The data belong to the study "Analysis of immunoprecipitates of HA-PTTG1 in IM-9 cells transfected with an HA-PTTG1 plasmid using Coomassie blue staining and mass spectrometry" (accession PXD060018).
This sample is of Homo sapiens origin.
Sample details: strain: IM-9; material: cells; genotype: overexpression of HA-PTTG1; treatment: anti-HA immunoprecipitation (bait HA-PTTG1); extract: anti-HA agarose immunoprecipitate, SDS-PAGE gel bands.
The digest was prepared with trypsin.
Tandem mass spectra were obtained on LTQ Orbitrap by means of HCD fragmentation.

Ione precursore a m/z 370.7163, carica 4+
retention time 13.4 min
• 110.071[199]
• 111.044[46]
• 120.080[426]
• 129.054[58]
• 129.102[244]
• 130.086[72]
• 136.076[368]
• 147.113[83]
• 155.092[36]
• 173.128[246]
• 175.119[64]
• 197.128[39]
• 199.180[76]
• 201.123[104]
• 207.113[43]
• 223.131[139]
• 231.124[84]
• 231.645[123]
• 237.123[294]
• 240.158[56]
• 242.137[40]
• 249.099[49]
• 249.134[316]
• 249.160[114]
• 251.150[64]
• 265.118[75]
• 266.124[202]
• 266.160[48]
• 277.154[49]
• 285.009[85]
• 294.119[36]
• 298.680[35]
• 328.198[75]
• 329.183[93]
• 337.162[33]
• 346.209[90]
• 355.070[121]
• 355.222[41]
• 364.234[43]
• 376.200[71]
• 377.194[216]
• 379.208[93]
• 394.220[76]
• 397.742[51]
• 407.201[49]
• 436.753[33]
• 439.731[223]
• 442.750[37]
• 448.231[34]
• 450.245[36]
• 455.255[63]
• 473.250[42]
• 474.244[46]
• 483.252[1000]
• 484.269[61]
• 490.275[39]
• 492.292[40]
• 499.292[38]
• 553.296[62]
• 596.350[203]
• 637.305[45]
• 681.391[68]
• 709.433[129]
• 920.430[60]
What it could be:
- KHQITYLIHQAK, almost certain, 99%
Theoretical neutral mass: 1478.8358 Da
Precursor mass error: +0.2 ppm
Share of listed intensity explained: 39%
Bond coverage: 8 of 11
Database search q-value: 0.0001
From protein: Proline-rich protein PRCC (PRCC, Q92733)
Location: 454-465
Assignments:
• 110.071[199] "H immonium"
• 111.044[46] "?"
• 120.080[426] "?"
• 129.054[58] "?"
• 129.102[244] "y1-H2O"
• 130.086[72] "y1-NH3"
• 136.076[368] "Y immonium"
• 147.113[83] "y1"
• 155.092[36] "?"
• 173.128[246] "?"
• 175.119[64] "?"
• 197.128[39] "?"
• 199.180[76] "?"
• 201.123[104] "y2-NH3"
• 207.113[43] "?"
• 223.131[139] "?"
• 231.124[84] "?"
• 231.645[123] "?"
• 237.123[294] "?"
• 240.158[56] "?"
• 242.137[40] "y4²⁺"
• 249.099[49] "?"
• 249.134[316] "b2-NH3"
• 249.160[114] "?"
• 251.150[64] "?"
• 265.118[75] "?"
• 266.124[202] "?"
• 266.160[48] "b2"
• 277.154[49] "?"
• 285.009[85] "?"
• 294.119[36] "?"
• 298.680[35] "y5²⁺"
• 328.198[75] "y3-H2O"
• 329.183[93] "y3-NH3"
• 337.162[33] "internal HQA"
• 346.209[90] "y3"
• 355.070[121] "?"
• 355.222[41] "y6²⁺"
• 364.234[43] "internal LIH"
• 376.200[71] "?"
• 377.194[216] "b3-NH3"
• 379.208[93] "internal HQI"
• 394.220[76] "b3"
• 397.742[51] "?"
• 407.201[49] "?"
• 436.753[33] "y7²⁺"
• 439.731[223] "?"
• 442.750[37] "b7²⁺"
• 448.231[34] "?"
• 450.245[36] "internal IHQA"
• 455.255[63] "?"
• 473.250[42] "?"
• 474.244[46] "?"
• 483.252[1000] "?"
• 484.269[61] "?"
• 490.275[39] "b4-NH3"
• 492.292[40] "internal LIHQ"
• 499.292[38] "b8²⁺"
• 553.296[62] "?"
• 596.350[203] "y5"
• 637.305[45] "?"
• 681.391[68] "?"
• 709.433[129] "y6"
• 920.430[60] "?"